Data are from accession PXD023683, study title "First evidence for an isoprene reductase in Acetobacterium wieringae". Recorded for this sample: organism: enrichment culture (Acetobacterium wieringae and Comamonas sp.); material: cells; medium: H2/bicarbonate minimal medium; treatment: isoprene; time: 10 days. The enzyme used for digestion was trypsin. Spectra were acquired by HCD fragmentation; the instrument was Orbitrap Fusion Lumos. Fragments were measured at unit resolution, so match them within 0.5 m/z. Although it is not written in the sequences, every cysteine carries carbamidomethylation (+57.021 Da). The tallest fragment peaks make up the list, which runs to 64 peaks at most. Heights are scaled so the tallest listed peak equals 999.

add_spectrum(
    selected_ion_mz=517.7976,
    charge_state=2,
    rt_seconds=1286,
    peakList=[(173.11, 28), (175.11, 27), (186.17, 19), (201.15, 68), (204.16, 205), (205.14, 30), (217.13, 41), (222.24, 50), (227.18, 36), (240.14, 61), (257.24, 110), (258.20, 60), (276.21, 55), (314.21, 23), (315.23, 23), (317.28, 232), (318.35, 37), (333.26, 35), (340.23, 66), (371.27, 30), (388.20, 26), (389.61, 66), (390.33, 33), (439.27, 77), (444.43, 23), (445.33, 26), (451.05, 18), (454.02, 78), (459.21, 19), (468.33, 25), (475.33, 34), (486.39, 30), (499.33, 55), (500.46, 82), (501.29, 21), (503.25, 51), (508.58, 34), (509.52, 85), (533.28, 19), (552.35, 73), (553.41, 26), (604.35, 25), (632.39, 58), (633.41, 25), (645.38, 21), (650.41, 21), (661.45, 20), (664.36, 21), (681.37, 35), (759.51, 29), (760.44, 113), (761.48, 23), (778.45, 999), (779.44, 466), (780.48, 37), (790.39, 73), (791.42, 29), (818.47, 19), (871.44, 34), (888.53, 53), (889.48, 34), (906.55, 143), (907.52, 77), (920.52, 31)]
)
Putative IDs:
  KKPELYEK	firm, 99%
Formula: C48H79N11O14
Theoretical neutral mass: 1033.5808 Da
Matched intensity: 51%
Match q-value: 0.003
Observed mass: 1033.581 Da
Ions assigned:
240.14  b(2)-NH3
257.24  b(2)
276.21  y(2)
439.27  y(3)
552.35  y(4)
553.41  y(4) 13C
664.36  y(5)-NH3
681.37  y(5)
759.51  b(6)
760.44  y(6)-H2O
778.45  y(6)
779.44  y(6) 13C
871.44  b(7)-NH3
906.55  y(7)
907.52  y(7) 13C